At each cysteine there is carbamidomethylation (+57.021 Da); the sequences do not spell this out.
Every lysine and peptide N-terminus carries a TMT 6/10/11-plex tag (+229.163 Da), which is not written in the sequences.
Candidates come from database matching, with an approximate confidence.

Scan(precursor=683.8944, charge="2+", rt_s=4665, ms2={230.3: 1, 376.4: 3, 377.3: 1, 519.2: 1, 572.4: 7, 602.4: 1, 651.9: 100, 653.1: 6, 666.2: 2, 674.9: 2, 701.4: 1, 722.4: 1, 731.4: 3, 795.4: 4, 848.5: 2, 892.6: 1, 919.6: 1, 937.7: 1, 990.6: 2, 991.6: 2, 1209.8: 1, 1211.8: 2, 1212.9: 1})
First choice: M(+15.99)AAFEPVK (fairly high)
Modifications: oxidation on M1; Monoisotopic mass: 1365.7732 Da; Intensity explained: 12%; Protein: phosphoenolpyruvate carboxykinase (GTP) (PAPYR_1883, A0ABQ8UUK3); Residues the ladder does not order: M1-A3, F4-E5, P6-V7
Peak labels: 376.4 is y(1), 572.4 is y(3), 795.4 is b(5), 848.5 is y(5), 991.6 is b(7)

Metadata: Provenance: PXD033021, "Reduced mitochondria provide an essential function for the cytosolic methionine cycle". Source organism: Paratrimastix pyriformis. The sample: material: cells; tmt channels: differential centrifugation subcellular fractions (LOPIT). The protease used was trypsin. The spectra come from Orbitrap Fusion, and fragmentation was by CID. Fragment m/z values are accurate only to about 0.5.